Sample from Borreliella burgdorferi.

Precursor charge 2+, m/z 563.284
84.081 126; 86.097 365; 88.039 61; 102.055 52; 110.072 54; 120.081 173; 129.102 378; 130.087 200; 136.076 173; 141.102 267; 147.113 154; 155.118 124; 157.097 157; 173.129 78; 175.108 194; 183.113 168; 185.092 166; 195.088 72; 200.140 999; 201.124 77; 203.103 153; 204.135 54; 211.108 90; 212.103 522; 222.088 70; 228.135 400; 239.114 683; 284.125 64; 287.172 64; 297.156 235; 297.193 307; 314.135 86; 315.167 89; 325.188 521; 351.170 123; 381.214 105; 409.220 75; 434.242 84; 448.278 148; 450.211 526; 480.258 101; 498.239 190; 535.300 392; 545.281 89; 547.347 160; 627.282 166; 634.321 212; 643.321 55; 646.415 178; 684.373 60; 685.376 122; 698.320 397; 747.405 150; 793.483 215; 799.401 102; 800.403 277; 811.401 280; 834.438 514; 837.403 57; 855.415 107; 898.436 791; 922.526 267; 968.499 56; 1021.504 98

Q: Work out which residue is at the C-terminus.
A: Lysine, K.

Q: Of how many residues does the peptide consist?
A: 10 residues in total.

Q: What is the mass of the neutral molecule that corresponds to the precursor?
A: Computed: 1124.553 Da. Method: (m/z − 1.00728) × 2.

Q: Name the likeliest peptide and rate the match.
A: NLSLAEFM[Oxidation]GK, probability 99%

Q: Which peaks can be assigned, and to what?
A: y1 (147.113), y2 (204.135), y3 (351.170), y4 (498.239), y5 (627.282), y6 (698.320), y7 (811.401), y8 (898.436), b2 (228.135), b3 (315.167), y1-H2O (129.102), y1-NH3 (130.087), y4-CH4SO (434.242), y6-CH4SO (634.321), y7-CH4SO (747.405), y8-CH4SO (834.438), b2-NH3 (211.108), b3-H2O (297.156), a2 (200.140), a3 (287.172), K-NH3 immonium (84.081), L/I immonium (86.097), E immonium (102.055), F immonium (120.081)

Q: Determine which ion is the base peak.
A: It is a2 at m/z 200.140: the first 2 residues (NL), charge 1+, minus CO.